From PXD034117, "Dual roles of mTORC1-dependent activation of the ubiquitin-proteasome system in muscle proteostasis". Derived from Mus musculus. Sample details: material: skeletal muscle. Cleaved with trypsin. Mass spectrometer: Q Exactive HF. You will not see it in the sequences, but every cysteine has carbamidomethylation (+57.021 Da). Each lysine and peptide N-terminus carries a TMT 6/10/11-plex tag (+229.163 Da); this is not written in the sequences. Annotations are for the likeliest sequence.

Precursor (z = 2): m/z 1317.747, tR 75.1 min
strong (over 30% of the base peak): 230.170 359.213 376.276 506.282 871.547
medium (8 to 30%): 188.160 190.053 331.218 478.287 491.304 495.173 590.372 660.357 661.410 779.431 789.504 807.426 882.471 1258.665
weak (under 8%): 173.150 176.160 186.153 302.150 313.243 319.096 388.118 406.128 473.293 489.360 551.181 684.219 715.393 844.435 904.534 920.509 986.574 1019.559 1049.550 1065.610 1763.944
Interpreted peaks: y1 at 376.276; y2 at 491.304; y3 at 590.372; y4 at 661.410; y6 at 871.547; y7 at 986.574; b1 at 359.213; b2 at 506.282; b4 at 660.357; b5 at 807.426; b6 at 920.509; b7 at 1049.550; b11 at 1763.944; b11++ at 882.471; y2-H2O at 473.293; a1 at 331.218; a2 at 478.287; a5 at 779.431; FPG internal at 302.150; NQKD internal at 715.393; intact tag at 230.170
Proposed peptides: {"EFPGFLENQKDPLAVDK": "firm"}
Modified residues: only the fixed ones | Matched intensity: 78% | Cleavages seen: 12 of 16 | Protein's organism: Mus musculus | Observed mass: 2633.479 Da | Residues whose order the peaks leave open: P3-G4, N8-K10, P12-L13